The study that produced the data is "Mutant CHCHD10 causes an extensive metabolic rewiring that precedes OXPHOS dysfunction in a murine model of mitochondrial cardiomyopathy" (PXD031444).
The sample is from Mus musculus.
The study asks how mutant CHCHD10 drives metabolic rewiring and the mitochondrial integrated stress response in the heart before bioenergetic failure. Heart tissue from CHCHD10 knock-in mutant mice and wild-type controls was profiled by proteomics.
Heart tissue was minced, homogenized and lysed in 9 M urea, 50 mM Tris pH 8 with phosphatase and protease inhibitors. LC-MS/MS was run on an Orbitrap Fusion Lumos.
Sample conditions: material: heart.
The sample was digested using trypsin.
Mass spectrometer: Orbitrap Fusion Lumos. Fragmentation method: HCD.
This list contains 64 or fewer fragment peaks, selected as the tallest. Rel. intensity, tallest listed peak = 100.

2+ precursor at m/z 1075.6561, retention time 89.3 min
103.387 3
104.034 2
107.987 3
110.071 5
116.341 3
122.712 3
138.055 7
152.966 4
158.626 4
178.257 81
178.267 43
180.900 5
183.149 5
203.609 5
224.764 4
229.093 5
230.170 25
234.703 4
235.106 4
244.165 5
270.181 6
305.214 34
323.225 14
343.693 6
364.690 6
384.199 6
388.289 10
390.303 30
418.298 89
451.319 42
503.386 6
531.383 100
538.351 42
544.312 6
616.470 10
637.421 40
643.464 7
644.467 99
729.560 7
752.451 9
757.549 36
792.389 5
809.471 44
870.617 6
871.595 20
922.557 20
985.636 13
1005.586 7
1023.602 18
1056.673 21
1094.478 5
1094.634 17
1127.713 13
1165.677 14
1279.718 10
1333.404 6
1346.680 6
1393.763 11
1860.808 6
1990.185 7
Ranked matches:
* (tmtpro)-LLLINNAATLGDVSK(tmtpro) | 99%
Molecular formula: C84[13C]14H170N20[15N]4O28; Mass error: +0.4 ppm; Explained intensity: 70%; Cleavages seen: 14 of 14; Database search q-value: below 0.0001; Protein: Sepiapterin reductase (Spr, Q64105); Taxon: Mus musculus
What each peak is:
103.387 3 n/a
104.034 2 n/a
107.987 3 n/a
110.071 5 n/a
116.341 3 n/a
122.712 3 n/a
138.055 7 n/a
152.966 4 n/a
158.626 4 n/a
178.257 81 n/a
178.267 43 n/a
180.900 5 n/a
183.149 5 n/a
203.609 5 n/a
224.764 4 n/a
229.093 5 internal NN
230.170 25 n/a
234.703 4 n/a
235.106 4 n/a
244.165 5 n/a
270.181 6 n/a
305.214 34 intact tag
323.225 14 n/a
343.693 6 n/a
364.690 6 n/a
384.199 6 n/a
388.289 10 n/a
390.303 30 a1
418.298 89 b1
451.319 42 y1
503.386 6 a2
531.383 100 b2
538.351 42 y2
544.312 6 n/a
616.470 10 a3
637.421 40 y3
643.464 7 n/a
644.467 99 b3
729.560 7 a4
752.451 9 y4
757.549 36 b4
792.389 5 n/a
809.471 44 y5
870.617 6 n/a
871.595 20 b5
922.557 20 y6
985.636 13 b6
1005.586 7 y7-H2O
1023.602 18 y7
1056.673 21 b7
1094.478 5 n/a
1094.634 17 y8
1127.713 13 b8
1165.677 14 y9
1279.718 10 y10
1333.404 6 n/a
1346.680 6 n/a
1393.763 11 y11
1860.808 6 n/a
1990.185 7 n/a